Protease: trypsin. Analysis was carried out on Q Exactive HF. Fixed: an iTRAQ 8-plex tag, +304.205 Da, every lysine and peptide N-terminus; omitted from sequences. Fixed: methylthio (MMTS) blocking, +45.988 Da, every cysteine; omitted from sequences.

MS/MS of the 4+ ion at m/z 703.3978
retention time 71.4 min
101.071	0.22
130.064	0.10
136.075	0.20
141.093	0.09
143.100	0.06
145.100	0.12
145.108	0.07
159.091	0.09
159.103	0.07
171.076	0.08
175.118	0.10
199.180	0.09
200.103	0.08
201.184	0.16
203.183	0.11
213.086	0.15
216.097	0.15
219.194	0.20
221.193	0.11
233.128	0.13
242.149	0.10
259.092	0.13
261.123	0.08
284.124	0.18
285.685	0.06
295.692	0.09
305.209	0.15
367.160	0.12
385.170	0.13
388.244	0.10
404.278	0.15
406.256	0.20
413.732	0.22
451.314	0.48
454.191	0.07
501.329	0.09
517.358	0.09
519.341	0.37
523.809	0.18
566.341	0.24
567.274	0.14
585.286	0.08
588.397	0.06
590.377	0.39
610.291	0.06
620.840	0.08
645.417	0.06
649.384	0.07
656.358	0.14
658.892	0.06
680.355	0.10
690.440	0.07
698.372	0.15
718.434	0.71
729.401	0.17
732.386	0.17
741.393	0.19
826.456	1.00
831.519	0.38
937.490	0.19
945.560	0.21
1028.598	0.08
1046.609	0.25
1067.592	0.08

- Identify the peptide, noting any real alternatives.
    TIAQINTPDATSLLIQPYDK (99%)

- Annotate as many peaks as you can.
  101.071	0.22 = immonium Q
130.064	0.10 = ?
136.075	0.20 = immonium Y
141.093	0.09 = ?
143.100	0.06 = ?
145.100	0.12 = ?
145.108	0.07 = ?
159.091	0.09 = ?
159.103	0.07 = ?
171.076	0.08 = ?
175.118	0.10 = ?
199.180	0.09 = ?
200.103	0.08 = int AQ
201.184	0.16 = ?
203.183	0.11 = ?
213.086	0.15 = int PD
216.097	0.15 = int NT
219.194	0.20 = ?
221.193	0.11 = ?
233.128	0.13 = int PY-CO
242.149	0.10 = int QI
259.092	0.13 = ?
261.123	0.08 = int PY
284.124	0.18 = int PDA
285.685	0.06 = ?
295.692	0.09 = ?
305.209	0.15 = tag ion
367.160	0.12 = ?
385.170	0.13 = int TPDA
388.244	0.10 = ?
404.278	0.15 = ?
406.256	0.20 = b1+
413.732	0.22 = y4++
451.314	0.48 = y1+
454.191	0.07 = ?
501.329	0.09 = b2-H2O+
517.358	0.09 = ?
519.341	0.37 = b2+
523.809	0.18 = ?
566.341	0.24 = y2+
567.274	0.14 = ?
585.286	0.08 = int PDATSL
588.397	0.06 = ?
590.377	0.39 = b3+
610.291	0.06 = ?
620.840	0.08 = ?
645.417	0.06 = ?
649.384	0.07 = ?
656.358	0.14 = ?
658.892	0.06 = ?
680.355	0.10 = ?
690.440	0.07 = a4+
698.372	0.15 = ?
718.434	0.71 = b4+
729.401	0.17 = y3+
732.386	0.17 = ?
741.393	0.19 = ?
826.456	1.00 = y4+
831.519	0.38 = b5+
937.490	0.19 = y5-NH3+
945.560	0.21 = b6+
1028.598	0.08 = b7-H2O+
1046.609	0.25 = b7+
1067.592	0.08 = y6+